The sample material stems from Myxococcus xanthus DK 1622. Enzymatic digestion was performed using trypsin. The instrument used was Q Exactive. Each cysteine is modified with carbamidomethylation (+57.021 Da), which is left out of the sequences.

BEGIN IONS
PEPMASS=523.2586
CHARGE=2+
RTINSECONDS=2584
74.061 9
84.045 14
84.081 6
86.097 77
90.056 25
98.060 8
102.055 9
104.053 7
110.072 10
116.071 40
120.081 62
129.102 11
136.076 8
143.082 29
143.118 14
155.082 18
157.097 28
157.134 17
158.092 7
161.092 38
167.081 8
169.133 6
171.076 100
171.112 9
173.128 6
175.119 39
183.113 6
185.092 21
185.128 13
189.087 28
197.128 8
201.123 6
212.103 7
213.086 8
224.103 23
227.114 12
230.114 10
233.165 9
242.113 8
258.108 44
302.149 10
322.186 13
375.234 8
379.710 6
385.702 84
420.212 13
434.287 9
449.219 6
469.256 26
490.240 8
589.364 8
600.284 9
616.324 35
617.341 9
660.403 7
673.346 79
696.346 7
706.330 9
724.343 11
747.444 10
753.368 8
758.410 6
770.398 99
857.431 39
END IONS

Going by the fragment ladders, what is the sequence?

The 2+ precursor at m/z 523.2586 corresponds to a neutral mass of 1044.503 Da.

y ions, from the C-terminus, starting at water plus a proton (19.018):
y1 175.119: +156.101 = R
y2 322.186: +147.067 = F
y3 469.256: +147.070 = F
y4 616.324: +147.068 = F
y5 673.346: +57.022 = G
y6 770.398: +97.052 = P
y7 857.431: +87.033 = S
The whole peptide (MH+) lies 188.08 above the last y ion, matching a gap that could be G + M, or S + T

Result: <188.08>SPGFFFR, incomplete where a mass is shown.

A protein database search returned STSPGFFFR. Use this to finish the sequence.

The gap of 188.08 is ST, calculated 188.080.
Total: 1044.503 Da calculated, 1044.503 Da from the precursor.

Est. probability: 0.99
Assignments:
mz,ion
74.061,imm(T)
120.081,imm(F)
155.082,internal-PG
157.097,internal-SP-CO
158.092,y1-NH3
161.092,a2
167.081,internal-SP-H2O
171.076,b2-H2O
175.119,y1
185.092,internal-SP
189.087,b2
224.103,internal-SPG-H2O
242.113,internal-SPG
258.108,b3-H2O
302.149,internal-PGF
322.186,y2
385.702,y6 2+
420.212,y7-H2O 2+
449.219,internal-PGFF
469.256,y3
616.324,y4
673.346,y5
753.368,y6-NH3
770.398,y6
857.431,y7
Likely co-fragmented peptide: GRFEFSPSATLSLR, 3+, precursor 523.28. Ions: y3 375.234, b4 490.240, y5 589.364, y6 660.403, b6 724.343